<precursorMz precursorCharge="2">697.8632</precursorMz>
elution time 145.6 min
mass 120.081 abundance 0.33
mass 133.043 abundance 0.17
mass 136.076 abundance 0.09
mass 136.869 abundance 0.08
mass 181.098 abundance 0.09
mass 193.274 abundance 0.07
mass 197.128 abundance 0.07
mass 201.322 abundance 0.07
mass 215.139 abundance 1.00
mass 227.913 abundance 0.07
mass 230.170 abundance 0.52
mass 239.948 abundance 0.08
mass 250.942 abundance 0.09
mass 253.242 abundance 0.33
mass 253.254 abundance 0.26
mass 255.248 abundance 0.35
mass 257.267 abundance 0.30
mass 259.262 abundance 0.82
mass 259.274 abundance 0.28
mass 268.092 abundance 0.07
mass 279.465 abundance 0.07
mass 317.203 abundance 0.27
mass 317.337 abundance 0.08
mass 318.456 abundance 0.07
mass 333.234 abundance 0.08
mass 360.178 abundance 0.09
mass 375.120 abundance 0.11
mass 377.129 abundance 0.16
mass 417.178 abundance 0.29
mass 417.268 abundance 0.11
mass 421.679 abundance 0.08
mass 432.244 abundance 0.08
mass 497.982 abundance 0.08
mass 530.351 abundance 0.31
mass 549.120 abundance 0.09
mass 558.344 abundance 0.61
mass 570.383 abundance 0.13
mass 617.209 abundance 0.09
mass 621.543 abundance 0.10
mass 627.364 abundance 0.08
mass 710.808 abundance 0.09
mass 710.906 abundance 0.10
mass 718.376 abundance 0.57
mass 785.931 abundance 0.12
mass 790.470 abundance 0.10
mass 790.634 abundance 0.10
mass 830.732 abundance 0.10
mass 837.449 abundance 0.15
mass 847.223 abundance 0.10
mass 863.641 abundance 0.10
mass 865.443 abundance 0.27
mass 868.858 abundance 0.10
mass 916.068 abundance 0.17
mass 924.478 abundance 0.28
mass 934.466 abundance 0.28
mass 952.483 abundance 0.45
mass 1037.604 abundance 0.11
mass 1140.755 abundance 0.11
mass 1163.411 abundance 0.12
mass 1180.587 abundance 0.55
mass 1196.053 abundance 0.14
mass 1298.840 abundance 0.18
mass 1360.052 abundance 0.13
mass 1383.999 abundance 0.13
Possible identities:
* [TMT6plex]-SQIC[Carbamidomethyl]FSVEPV	confident
Monoisotopic mass: 1393.7114 Da; Precursor mass error: +0.3 ppm; Bonds covered: 6 of 9; From protein: Vitellogenin (MGAL_10B083961, A0A8B6F3S5); Taxon: Mytilus galloprovincialis; Observed mass: 1393.712 Da; Termini: one end was not made by the enzyme; Residues whose order the peaks leave open: Q2-I3, V7-E8, P9-V10
Fragment annotation:
y2	215.139
b1	317.203
b3	558.344
b4	718.376
b5	865.443
b6	952.483
b8	1180.587
y2-H2O	197.128
b6-H2O	934.466
a2	417.268
a3	530.351
a5	837.449
a6	924.478
immonium F	120.081
immonium C(cam)	133.043
intact tag	230.170

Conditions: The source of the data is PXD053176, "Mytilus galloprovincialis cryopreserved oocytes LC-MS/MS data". The biological material was derived from Mytilus galloprovincialis. The sample: material: oocytes; multiplexed conditions: seawater control, DMSO 1.5 M, ethylene glycol 1.5 M, each cryoprotectant with flash freezing or monitored slow freezing; fraction: 4. Digestion protease: trypsin. Mass spectrometer used: LTQ Orbitrap Elite.